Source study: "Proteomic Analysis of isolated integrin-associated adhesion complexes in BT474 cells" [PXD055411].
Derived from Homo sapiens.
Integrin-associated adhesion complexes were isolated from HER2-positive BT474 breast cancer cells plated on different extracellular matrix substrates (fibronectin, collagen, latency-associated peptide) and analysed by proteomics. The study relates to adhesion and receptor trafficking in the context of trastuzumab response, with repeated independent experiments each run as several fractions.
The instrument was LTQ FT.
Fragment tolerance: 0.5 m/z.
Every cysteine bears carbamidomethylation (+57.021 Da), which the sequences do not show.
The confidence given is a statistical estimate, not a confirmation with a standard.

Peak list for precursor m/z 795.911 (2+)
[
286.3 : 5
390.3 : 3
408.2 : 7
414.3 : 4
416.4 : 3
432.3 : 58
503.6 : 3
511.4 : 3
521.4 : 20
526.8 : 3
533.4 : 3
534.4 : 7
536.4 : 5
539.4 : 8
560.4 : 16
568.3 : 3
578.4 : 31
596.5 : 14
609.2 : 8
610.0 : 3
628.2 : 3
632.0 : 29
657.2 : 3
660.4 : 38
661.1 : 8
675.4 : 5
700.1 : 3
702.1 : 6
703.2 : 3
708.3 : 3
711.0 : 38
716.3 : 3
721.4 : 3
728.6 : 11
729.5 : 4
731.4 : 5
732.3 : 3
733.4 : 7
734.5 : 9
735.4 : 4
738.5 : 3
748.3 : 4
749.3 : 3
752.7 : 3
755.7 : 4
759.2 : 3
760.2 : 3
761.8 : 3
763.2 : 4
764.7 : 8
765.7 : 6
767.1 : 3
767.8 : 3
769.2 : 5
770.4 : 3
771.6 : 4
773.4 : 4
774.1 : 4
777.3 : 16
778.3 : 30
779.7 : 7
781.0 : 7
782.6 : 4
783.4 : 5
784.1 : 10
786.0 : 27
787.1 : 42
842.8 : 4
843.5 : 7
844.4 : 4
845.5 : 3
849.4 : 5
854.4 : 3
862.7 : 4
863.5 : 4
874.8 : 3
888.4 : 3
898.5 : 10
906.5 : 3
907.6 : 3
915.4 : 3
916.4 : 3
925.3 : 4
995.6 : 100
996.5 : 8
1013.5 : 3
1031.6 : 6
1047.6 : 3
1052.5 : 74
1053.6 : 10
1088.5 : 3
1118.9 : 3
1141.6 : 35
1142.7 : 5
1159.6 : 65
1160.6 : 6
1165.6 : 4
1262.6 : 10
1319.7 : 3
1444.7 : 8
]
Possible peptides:
* GLTGPIGPP(ox)GPAGAP(ox)GDK, 95%
PTMs: oxidation on P9 and oxidation on P15
Elemental formula: C69H111N19O24
Explained intensity: 65%
Bond coverage: 10 of 17
Protein match: Collagen alpha-1(I) chain (COL1A1, P02452)
Position in protein: 764-781
Observed mass: 1589.807 Da
Residues the ladder does not order: G1-L2, P9-A12, G13-A14, P15-D17
Ions assigned:
* 432.3 = y4
* 560.4 = y6
* 898.5 = y10
* 995.6 = y11
* 1052.5 = y12
* 1165.6 = y13
* 1262.6 = y14
* 632.0 = y14²⁺
* 1319.7 = y15
* 660.4 = y15²⁺
* 711.0 = y16²⁺
* 539.4 = b6
* 596.5 = b7
* 1031.6 = b12
* 1159.6 = b14
* 1444.7 = b17
* 414.3 = y4-H2O
* 408.2 = b5-H2O
* 521.4 = b6-H2O
* 578.4 = b7-H2O
* 675.4 = b8-H2O
* 1141.6 = b14-H2O
* 511.4 = a6
* 568.3 = a7
* 787.1 = prec-H2O²⁺
* 996.5 = y11 M+1
* 1053.6 = y12 M+1
* 1142.7 = b14-H2O M+1
* 1160.6 = b14 M+1